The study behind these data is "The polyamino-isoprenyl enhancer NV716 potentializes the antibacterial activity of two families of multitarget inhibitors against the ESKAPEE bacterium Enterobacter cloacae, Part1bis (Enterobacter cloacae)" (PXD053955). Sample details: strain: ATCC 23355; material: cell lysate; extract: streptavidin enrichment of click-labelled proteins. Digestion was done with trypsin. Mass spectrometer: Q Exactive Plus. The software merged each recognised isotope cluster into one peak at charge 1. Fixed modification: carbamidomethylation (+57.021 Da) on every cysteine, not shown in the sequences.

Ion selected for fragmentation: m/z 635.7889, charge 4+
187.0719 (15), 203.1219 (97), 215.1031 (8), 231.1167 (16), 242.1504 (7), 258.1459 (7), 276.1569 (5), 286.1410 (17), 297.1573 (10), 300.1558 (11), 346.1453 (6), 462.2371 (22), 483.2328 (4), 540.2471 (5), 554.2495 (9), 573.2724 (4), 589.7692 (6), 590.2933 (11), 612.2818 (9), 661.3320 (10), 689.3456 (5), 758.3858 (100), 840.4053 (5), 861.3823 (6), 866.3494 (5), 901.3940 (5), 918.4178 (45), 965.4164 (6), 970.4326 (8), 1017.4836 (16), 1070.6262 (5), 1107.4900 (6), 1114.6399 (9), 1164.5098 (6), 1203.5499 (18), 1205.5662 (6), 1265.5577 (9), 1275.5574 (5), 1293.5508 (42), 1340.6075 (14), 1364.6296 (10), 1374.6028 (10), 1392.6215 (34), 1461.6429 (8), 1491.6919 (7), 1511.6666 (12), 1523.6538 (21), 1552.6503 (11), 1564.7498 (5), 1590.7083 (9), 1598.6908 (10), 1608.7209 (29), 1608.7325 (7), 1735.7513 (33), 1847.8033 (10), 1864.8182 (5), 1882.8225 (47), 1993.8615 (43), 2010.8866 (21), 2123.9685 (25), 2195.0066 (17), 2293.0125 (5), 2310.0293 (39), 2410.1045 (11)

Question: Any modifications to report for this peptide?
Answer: None to report.

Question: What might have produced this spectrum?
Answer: MVDALQFHEEHGEVCPAQWEK, almost certain

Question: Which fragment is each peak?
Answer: 187.0719 is internal DA; 203.1219 is a2; 215.1031 is internal VD; 231.1167 is b2; 242.1504 is internal LQ; 258.1459 is y2-H2O; 276.1569 is y2; 286.1410 is internal VDA; 297.1573 is internal PAQ; 300.1558 is internal DAL; 346.1453 is b3; 462.2371 is y3; 483.2328 is internal PAQW; 573.2724 is y4-NH3; 590.2933 is y4; 612.2818 is internal PAQWE; 661.3320 is y5; 758.3858 is y6; 901.3940 is y7-NH3; 918.4178 is y7; 1017.4836 is y8; 1203.5499 is y10; 1340.6075 is y11; 1523.6538 is b13; 1598.6908 is y13; 1735.7513 is y14; 1864.8182 is y15-H2O; 1882.8225 is y15; 1993.8615 is y16-NH3; 2010.8866 is y16; 2123.9685 is y17; 2195.0066 is y18; 2293.0125 is y19-NH3; 2310.0293 is y19

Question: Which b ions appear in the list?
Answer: b2, b3 and b13.

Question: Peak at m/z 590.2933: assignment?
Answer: What appears at m/z 590.2933 is y4, namely the last 4 residues (QWEK), charge 1+.